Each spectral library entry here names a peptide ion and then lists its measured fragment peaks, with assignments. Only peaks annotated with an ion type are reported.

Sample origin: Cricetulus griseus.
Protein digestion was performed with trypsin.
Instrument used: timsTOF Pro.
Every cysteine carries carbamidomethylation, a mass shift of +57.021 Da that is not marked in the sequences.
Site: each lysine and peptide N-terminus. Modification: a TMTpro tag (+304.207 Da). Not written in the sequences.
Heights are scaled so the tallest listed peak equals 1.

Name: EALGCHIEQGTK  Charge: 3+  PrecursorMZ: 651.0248
110.072:1.00 <imm(H)>|434.257:0.12 <b1>|451.320:0.08 <y1>|505.294:0.16 <b2>|609.387:0.12 <y3>|618.376:0.07 <b3>
675.398:0.24 <b4>|720.420:0.05 <y4-NH3>|807.433:0.20 <a5>|835.427:0.45 <b5>|849.453:0.10 <y5-NH3>|866.485:0.16 <y5>
Probability: 99%

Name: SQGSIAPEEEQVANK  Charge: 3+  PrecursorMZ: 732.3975
451.321:0.18 <y1>|485.186:0.08 <int PEEE>|565.361:0.22 <y2>|613.245:0.13 <int PEEEQ>|619.375:0.10 <y3-NH3>|636.400:0.42 <y3>
646.344:0.13 <b4-H2O>|664.360:0.48 <b4>|735.469:0.15 <y4>|749.445:0.22 <a5>|777.443:0.42 <b5>|848.480:1.00 <b6>
Probability: 99%